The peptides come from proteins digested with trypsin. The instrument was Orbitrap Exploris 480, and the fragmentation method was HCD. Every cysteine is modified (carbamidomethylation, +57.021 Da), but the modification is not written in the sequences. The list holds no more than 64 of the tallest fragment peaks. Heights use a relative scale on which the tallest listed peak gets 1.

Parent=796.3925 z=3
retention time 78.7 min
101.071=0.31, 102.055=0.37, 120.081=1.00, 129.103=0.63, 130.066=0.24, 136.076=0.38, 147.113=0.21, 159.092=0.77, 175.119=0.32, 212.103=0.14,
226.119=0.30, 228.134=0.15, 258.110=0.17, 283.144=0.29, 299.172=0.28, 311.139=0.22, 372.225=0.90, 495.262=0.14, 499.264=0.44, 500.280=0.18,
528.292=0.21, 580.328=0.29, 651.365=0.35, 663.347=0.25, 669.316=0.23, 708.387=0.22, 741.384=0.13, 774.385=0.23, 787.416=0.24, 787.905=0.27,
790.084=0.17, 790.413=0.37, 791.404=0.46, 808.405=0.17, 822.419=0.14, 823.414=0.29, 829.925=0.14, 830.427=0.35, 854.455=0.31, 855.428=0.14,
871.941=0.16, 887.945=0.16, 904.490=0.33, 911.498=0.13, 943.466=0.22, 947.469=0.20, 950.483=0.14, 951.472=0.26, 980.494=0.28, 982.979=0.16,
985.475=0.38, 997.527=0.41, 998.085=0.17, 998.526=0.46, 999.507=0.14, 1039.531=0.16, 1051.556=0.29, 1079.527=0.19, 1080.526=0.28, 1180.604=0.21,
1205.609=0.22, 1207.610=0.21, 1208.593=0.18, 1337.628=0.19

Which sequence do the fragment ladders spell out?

Precursor neutral mass is 2386.156 Da (m/z 796.3925, charge state 3+).

y series, reading in from the C-terminus, initial value water plus a proton (19.018):
y1 147.113: +128.095 = K
y3 372.225: +225.112 = a gap that could be P + Q
y4 500.280: +128.055 = Q
y5 663.347: +163.067 = Y
y6 791.404: +128.057 = Q
y7 904.490: +113.086 = L/I
y8 1051.556: +147.066 = F
y9 1180.604: +129.048 = E
Step from the last y ion to MH+: 1206.56 = an unread stretch

With a proton (1.007) as the starting point, the b ladder from the N-terminus reads:
b ion 580.328: +579.321 = an unread stretch
b ion 651.365: +71.037 = A
b ion 708.387: +57.022 = G
b ion 822.419: +114.032 = N
b ion 950.483: +128.064 = Q
b ion 1079.527: +129.044 = E

The complement of y 1180.604 lies 128.04 from b 1079.527: Q

Result: <gap 579.321>AGNQEQEFLQYQ<gap 225.112>K, incomplete where a mass is shown. Leu and Ile weigh the same, so both are written L.

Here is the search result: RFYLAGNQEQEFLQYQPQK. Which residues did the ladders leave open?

RFYL weighs 579.317, for the gap of 579.321.
PQ weighs 225.111, for the gap of 225.112.
The whole peptide comes to 2386.171 Da, against 2386.156 measured.

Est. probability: 90%
Assignments:
Imm-Q 101.071
Imm-E 102.055
Imm-F 120.081
y1-H2O 129.103
Imm-Y 136.076
y1 147.113
y3 372.225
internal FYLA 495.262
y4 500.280
b4 580.328
b5 651.365
y5 663.347
b6 708.387
y6-NH3 774.385
y6 791.404
b7 822.419
y7 904.490
b8 950.483
y8 1051.556
b9 1079.527
y9 1180.604